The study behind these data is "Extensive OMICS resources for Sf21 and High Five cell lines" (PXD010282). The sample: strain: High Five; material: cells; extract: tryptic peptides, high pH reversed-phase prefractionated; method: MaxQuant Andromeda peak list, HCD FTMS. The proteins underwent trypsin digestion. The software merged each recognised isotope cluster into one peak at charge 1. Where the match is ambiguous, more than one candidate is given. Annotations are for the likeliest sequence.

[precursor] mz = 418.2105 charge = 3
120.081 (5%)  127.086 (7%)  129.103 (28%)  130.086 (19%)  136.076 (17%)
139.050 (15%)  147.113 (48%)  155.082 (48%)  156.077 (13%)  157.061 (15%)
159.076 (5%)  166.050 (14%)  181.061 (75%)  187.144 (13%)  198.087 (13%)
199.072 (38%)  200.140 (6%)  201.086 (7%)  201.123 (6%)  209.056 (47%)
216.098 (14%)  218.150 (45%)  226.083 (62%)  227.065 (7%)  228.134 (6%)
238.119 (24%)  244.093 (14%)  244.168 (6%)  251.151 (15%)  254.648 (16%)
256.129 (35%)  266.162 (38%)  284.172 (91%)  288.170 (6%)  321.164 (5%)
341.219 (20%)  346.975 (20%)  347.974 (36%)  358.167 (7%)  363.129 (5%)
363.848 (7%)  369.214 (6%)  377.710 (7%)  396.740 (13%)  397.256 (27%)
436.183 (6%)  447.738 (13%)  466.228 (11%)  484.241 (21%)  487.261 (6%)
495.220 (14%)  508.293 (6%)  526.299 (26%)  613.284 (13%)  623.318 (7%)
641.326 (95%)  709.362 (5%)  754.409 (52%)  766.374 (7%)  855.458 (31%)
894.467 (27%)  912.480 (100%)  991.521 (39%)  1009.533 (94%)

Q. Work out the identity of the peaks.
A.
mz,ion
147.113,y(1) +K
284.172,y(2) +H
397.256,y(3) +I
526.299,y(4) +E
641.326,y(5) +D
321.164,y(5)++
754.409,y(6) +L
377.710,y(6)++
855.458,y(7) +T
912.480,y(8) +G
1009.533,y(9) +P
244.093,b(2) +EN
129.103,y(1)-H2O
130.086,y(1)-NH3
266.162,y(2)-H2O
508.293,y(4)-H2O
254.648,y(4)-H2O++
623.318,y(5)-H2O
894.467,y(8)-H2O
447.738,y(8)-H2O++
991.521,y(9)-H2O
226.083,b(2)-H2O
227.065,b(2)-NH3
216.098,a(2)
127.086,int(PG-CO)
155.082,int(PG)
159.076,int(GT)
238.119,int(PGT-H2O)
251.151,int(IH)
256.129,int(PGT)
369.214,int(PGTL)
484.241,int(PGTLD)
495.220,int(DEIH)
613.284,int(PGTLDE)

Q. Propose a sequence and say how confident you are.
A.
1) ENPGTLDEIHK (confidence 99%)

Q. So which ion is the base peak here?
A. The peak at m/z 912.480 comes from y(8), that is, the last 8 residues (GTLDEIHK), charge 1+.